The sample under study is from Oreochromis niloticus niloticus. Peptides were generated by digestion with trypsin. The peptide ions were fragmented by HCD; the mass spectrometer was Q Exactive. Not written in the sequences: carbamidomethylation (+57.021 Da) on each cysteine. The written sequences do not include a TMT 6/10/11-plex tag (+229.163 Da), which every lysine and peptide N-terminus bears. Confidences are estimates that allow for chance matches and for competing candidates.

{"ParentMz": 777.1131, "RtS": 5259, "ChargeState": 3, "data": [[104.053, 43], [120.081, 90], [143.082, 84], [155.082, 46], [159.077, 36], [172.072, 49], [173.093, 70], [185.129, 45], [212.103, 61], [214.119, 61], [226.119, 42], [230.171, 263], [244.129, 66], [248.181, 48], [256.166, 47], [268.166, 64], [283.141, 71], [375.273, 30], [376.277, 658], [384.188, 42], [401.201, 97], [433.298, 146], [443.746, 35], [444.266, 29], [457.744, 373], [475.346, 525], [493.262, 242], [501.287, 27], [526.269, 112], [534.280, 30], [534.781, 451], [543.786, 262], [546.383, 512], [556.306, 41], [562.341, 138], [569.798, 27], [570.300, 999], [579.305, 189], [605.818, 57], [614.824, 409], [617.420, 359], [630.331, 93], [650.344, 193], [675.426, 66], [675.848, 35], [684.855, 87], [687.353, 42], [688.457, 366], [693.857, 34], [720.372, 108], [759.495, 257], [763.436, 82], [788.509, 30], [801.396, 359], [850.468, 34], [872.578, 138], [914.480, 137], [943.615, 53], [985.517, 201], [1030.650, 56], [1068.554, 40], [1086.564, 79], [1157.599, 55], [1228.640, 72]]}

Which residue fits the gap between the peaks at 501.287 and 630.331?
Observed 129.044, residue mass 129.043, matched to glutamate (E).

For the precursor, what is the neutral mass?
In daltons, 2328.317, from (m/z − 1.00728) × 3.

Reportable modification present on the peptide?
Modifications to report: none.

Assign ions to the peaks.
int AA 143.082, int AT-H2O 155.082, int AS 159.077, int GN 172.072, int AT 173.093, int LA 185.129, int AAA 214.119, int ATA-H2O 226.119, cleaved tag 230.171, int ATA 244.129, int ALA 256.166, y_1 376.277, b_2 444.266, y_2 475.346, b_3 501.287, y_3 546.383, y_4 617.420, b_4 630.331, b_5 687.353, y_5 688.457, y_6 759.495, b_6 801.396, y_7 872.578, b_7 914.480, y_8 943.615, b_8 985.517, y_9 1030.650, b_9-H2O 1068.554, b_9 1086.564, b_10 1157.599, b_11 1228.640

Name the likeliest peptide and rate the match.
DVGEGNLATAAASALAAAAVK, probability 99%

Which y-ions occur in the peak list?
y1, y2, y3, y4, y5, y6, y7, y8 and y9.

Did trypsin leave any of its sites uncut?
No.